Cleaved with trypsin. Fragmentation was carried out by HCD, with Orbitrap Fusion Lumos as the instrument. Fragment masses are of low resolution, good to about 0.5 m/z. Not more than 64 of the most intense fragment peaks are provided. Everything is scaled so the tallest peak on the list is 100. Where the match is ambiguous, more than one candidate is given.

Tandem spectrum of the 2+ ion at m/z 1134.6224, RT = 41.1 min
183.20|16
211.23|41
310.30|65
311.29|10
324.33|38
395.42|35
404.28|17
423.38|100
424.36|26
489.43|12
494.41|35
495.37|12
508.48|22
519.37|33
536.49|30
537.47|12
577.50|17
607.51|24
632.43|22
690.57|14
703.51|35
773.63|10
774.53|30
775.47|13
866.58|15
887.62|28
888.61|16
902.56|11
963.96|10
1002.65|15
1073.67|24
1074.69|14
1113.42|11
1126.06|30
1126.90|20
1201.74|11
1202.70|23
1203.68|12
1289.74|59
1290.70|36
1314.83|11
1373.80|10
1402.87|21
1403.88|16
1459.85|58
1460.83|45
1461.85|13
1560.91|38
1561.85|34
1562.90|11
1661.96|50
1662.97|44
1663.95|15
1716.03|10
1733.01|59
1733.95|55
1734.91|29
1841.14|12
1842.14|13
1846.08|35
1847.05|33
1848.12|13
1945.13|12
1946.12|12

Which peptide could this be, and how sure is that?
IPIVIATTGLSEADLAAIDEGAK
Est. probability: 0.99
Other possibilities: none

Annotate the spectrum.
mz,ion
404.28,y4+
519.37,y5+ +D
632.43,y6+ +I
703.51,y7+ +A
774.53,y8+ +A
887.62,y9+ +L
1002.65,y10+ +D
1073.67,y11+ +A
1202.70,y12+ +E
1289.74,y13+ +S
1402.87,y14+ +L
1459.85,y15+ +G
1560.91,y16+ +T
1661.96,y17+ +T
1733.01,y18+ +A
1846.08,y19+ +I
1945.13,y20+ +V
211.23,b2+ +IP
324.33,b3+ +I
423.38,b4+ +V
536.49,b5+ +I
607.51,b6+ +A
866.58,b9+ +TTG
1716.03,y18-NH3+
690.57,b7-H2O+
183.20,a2+
395.42,a4+
508.48,a5+
1126.06,precursor-H2O++
424.36,b4+ isotope
537.47,b5+ isotope
775.47,y8+ isotope
888.61,y9+ isotope
1074.69,y11+ isotope
1203.68,y12+ isotope
1290.70,y13+ isotope
1403.88,y14+ isotope
1460.83,y15+ isotope
1561.85,y16+ isotope
1662.97,y17+ isotope
1733.95,y18+ isotope
1847.05,y19+ isotope
1946.12,y20+ isotope

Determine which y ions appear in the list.
y4, y5, y6, y7, y8, y9, y10, y11, y12, y13, y14, y15, y16, y17, y18, y19 and y20.

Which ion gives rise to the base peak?
The peak at m/z 423.38 is b4+: the first 4 residues (IPIV), charge 1+.